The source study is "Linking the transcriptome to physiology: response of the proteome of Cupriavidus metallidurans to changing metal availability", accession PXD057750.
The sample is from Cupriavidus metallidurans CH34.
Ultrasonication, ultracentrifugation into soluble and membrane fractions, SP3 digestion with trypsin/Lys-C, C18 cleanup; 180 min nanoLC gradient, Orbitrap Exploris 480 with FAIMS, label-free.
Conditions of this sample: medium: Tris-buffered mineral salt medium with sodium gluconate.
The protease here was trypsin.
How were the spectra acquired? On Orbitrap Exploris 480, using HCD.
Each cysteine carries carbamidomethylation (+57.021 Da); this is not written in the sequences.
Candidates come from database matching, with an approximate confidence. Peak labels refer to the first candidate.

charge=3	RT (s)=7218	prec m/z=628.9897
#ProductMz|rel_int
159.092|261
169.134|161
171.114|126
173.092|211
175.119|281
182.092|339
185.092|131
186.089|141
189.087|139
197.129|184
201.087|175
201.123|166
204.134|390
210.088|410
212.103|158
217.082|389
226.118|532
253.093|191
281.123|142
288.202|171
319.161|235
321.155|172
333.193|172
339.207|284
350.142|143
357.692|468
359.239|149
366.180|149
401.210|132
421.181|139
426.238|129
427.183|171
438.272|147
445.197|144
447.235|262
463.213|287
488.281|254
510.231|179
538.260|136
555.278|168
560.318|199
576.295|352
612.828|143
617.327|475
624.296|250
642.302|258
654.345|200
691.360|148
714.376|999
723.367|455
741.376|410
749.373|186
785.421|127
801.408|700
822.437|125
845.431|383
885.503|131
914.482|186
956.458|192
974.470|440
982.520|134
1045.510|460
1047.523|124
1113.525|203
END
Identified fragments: [(159.09, "imm(W)"), (169.13, "a(2)"), (197.13, "b(2)"), (333.19, "y(2)"), (426.24, "int PQLS"), (438.27, "b(4)"), (447.24, "y(3)"), (555.28, "int PQLSE"), (560.32, "y(4)"), (654.35, "b(6)"), (691.36, "y(5)"), (723.37, "b(7)-H2O"), (741.38, "b(7)"), (822.44, "b(8)-H2O"), (845.43, "y(7)"), (956.46, "y(8)-H2O"), (974.47, "y(8)"), (1045.51, "y(9)")]
Best match: VPQLSESVAEAT(-h2o)MLNWK
Reliability: 0.85
Mods: dehydration on T12; Share of listed intensity explained: 28%; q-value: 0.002; Source protein: Dihydrolipoyllysine-residue succinyltransferase component of 2-oxoglutarate dehydrogenase complex (sucB, Q1LLP8); Species: Cupriavidus metallidurans; Observed mass: 1883.947 Da